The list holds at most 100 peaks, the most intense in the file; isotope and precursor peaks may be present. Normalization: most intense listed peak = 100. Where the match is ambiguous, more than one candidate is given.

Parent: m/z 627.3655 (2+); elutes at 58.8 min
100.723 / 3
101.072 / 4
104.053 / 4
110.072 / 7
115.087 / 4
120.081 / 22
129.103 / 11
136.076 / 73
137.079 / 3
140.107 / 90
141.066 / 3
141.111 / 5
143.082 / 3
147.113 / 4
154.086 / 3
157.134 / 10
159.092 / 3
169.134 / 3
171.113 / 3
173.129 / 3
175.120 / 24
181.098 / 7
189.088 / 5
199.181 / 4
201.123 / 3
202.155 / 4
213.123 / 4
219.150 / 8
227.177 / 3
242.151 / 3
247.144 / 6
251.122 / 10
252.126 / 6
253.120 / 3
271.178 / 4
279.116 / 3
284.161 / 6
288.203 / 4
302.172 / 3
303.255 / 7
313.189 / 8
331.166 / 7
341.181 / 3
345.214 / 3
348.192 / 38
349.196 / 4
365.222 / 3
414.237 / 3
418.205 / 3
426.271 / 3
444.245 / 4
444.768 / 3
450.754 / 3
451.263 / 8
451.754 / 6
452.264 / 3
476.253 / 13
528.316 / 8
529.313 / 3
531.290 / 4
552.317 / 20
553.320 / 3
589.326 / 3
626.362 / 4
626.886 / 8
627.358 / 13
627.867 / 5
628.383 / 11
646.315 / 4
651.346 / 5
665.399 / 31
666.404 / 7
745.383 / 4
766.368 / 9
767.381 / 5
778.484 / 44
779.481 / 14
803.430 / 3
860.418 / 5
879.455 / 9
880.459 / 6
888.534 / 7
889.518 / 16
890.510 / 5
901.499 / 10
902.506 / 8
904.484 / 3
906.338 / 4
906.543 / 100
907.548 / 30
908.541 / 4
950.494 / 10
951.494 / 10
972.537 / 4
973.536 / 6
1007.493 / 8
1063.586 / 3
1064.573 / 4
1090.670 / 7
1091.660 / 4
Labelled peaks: 175.120 [y1 +R], 288.203 [y2 +I], 451.263 [y3 +Y], 552.317 [y4 +T], 665.399 [y5 +L], 778.484 [y6 +L], 906.543 [y7 +Q], 1090.670 [y8 +K[Propionyl]], 348.192 [b2 +YK[Propionyl]], 476.253 [b3 +Q], 271.178 [y2-NH3], 888.534 [y7-H2O], 889.518 [y7-NH3], 444.768 [y7-H2O++], 331.166 [b2-NH3], 199.181 [internal LL-CO], 227.177 [internal LL], 242.151 [internal QL], 313.189 [internal K[Propionyl]Q], 426.271 [internal K[Propionyl]QL], 101.072 [Q immonium], 136.076 [Y immonium], 137.079 [Y immonium isotope], 349.196 [b2 isotope], 452.264 [y3 isotope], 553.320 [y4 isotope], 666.404 [y5 isotope], 779.481 [y6 isotope], 907.548 [y7 isotope]
Peptide matches:
1. YK[Propionyl]QLLTYIR [90%]
Modifications: propionylation on K2
Molecular formula: C60H96N14O15
Precursor mass error: -1.2 ppm
Explained intensity: 51%
Cleavages seen: 8 of 8
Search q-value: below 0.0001
From protein: COP9 signalosome complex subunit 2 (COPS2, P61201)
Protein positions: 92-100
Protein's organism: Homo sapiens
Precursor neutral mass: 1252.716 Da

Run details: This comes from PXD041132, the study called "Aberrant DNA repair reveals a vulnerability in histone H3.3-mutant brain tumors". Species sampled: Homo sapiens. Experimental condition: strain: U2OS; material: cells (histone gel bands from total extract). Enzyme: trypsin. Instrument: Q Exactive HF; fragmentation: HCD.